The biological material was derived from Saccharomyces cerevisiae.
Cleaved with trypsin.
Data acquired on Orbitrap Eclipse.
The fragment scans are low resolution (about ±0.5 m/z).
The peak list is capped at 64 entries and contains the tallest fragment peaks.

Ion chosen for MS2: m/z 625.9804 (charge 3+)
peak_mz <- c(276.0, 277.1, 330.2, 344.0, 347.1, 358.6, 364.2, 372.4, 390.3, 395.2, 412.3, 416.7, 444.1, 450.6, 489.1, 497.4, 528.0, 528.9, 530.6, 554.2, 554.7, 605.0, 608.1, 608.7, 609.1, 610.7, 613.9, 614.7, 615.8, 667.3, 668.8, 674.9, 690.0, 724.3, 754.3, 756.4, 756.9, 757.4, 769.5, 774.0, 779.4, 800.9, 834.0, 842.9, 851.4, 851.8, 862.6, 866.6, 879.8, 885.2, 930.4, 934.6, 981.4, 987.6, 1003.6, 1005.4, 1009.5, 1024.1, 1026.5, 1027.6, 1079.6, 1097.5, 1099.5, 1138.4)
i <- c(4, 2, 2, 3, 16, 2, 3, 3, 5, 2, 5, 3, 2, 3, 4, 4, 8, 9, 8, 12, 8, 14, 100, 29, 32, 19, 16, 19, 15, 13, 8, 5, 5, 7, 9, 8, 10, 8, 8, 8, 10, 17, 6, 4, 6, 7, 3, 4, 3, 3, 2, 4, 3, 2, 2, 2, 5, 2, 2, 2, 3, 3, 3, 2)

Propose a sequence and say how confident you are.
EWNILIQEAMDSVATR, 0.99

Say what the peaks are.
  610.7 y11++
  614.7 b10++
  800.9 b14++
  347.1 y3
  667.3 y12++
  554.2 y10++
  779.4 y7
  756.4 b13-H2O++
  769.5 b6
  390.3 y7++
  412.3 b3-H2O
  1097.5 b9
  1079.6 b9-H2O
  330.2 y3-NH3
  1026.5 b8

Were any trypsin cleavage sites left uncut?
Zero.

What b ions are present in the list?
b6, b8, b9, b10 and b14.

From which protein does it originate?
Phosphatidylethanolamine N-methyltransferase (CHO2, P05374), residues 635 to 650.